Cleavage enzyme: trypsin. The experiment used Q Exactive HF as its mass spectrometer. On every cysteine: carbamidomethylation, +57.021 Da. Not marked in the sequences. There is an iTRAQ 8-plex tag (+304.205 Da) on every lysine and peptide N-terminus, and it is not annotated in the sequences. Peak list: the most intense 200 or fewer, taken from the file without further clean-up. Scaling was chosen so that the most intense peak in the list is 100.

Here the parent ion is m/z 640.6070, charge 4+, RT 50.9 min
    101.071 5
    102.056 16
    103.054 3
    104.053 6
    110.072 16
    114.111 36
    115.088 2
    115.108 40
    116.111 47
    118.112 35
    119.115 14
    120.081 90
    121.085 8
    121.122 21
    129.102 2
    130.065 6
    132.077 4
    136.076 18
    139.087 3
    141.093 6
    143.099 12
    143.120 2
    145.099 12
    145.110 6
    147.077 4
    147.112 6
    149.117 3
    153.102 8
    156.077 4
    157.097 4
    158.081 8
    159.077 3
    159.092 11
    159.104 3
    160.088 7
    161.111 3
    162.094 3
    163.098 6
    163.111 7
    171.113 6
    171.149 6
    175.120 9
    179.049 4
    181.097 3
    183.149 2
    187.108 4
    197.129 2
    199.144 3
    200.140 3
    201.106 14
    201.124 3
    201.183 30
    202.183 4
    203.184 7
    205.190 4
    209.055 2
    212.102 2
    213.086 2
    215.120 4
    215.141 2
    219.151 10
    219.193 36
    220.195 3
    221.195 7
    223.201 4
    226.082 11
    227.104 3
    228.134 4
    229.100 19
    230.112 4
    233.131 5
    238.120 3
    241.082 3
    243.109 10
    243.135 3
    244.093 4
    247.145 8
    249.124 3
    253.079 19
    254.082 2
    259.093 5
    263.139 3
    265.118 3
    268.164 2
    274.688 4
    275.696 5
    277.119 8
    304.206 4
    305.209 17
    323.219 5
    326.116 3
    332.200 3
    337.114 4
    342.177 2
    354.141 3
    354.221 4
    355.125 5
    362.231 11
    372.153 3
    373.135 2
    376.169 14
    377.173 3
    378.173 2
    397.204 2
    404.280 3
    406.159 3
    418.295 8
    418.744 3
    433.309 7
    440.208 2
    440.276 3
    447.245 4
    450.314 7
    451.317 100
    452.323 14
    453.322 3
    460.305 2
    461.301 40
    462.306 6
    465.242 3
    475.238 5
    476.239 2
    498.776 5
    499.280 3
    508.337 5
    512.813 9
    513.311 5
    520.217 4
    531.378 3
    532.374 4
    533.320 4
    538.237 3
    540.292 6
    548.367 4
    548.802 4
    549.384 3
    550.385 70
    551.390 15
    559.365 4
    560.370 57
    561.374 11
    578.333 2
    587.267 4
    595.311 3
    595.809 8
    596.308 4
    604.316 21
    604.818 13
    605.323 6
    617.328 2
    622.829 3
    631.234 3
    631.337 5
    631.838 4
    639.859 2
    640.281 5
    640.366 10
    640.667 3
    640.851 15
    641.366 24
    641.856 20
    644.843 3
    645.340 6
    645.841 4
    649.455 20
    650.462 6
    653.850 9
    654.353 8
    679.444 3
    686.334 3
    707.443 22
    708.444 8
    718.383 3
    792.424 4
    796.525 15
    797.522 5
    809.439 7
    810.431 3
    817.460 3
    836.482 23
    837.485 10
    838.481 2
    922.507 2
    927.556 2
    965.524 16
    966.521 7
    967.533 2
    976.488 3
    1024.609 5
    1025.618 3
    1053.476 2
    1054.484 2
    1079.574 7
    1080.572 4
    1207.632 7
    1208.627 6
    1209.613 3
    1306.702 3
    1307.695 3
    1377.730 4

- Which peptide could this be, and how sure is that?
  1. GVVFEENQVAGTPMFVVK (prob. 99%)

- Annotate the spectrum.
  451.32 -> y1, 550.39 -> y2, 275.70 -> y2 2+, 649.46 -> y3, 796.53 -> y4, 927.56 -> y5, 1024.61 -> y6, 512.81 -> y6 2+, 362.23 -> b1, 461.30 -> b2, 560.37 -> b3, 707.44 -> b4, 836.48 -> b5, 965.52 -> b6, 1079.57 -> b7, 1207.63 -> b8, 1306.70 -> b9, 1377.73 -> b10, 433.31 -> a2, 532.37 -> a3, 679.44 -> a4, 159.08 -> int(GT), 171.11 -> int(VA), 171.15 -> int(VV-CO), 199.14 -> int(VV), 200.14 -> int(QV-CO), 201.11 -> int(PM-CO), 212.10 -> int(AGT-H2O), 219.15 -> int(VF-CO), 226.08 -> int(EN-H2O), 228.13 -> int(QV), 229.10 -> int(PM), 230.11 -> int(AGT), 241.08 -> int(EE-H2O), 243.11 -> int(NQ), 244.09 -> int(EN), 247.15 -> int(VF), 249.12 -> int(FE-CO), 259.09 -> int(EE), 277.12 -> int(FE), 342.18 -> int(NQV), 354.14 -> int(ENQ-H2O), 355.13 -> int(EEN-H2O), 372.15 -> int(ENQ), 373.14 -> int(EEN), 376.17 -> int(PMF), 406.16 -> int(FEE), 475.24 -> int(PMFV), 101.07 -> imm Q, 102.06 -> imm E, 104.05 -> imm M, 114.11 -> reporter, 115.11 -> reporter, 116.11 -> reporter, 118.11 -> reporter, 119.12 -> reporter, 121.12 -> reporter, 377.17 -> int(PMF) isotope, 452.32 -> y1 isotope, 453.32 -> y1 2nd isotope, 462.31 -> b2 isotope, 476.24 -> int(PMFV) isotope, 513.31 -> y6 2+ isotope, 551.39 -> y2 isotope, 561.37 -> b3 isotope, 650.46 -> y3 isotope, 708.44 -> b4 isotope, 797.52 -> y4 isotope, 837.49 -> b5 isotope, 838.48 -> b5 2nd isotope, 966.52 -> b6 isotope, 967.53 -> b6 2nd isotope, 1025.62 -> y6 isotope, 1080.57 -> b7 isotope, 1208.63 -> b8 isotope, 1307.70 -> b9 isotope

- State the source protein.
  Elongation factor 2 (C7M84_017234, A0A423SKS4), residues 756 to 773 (not unique: other genes encoding it, 1).

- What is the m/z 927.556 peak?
  Assignment for m/z 927.556: y5, i.e. the last 5 residues (MFVVK), charge 1+.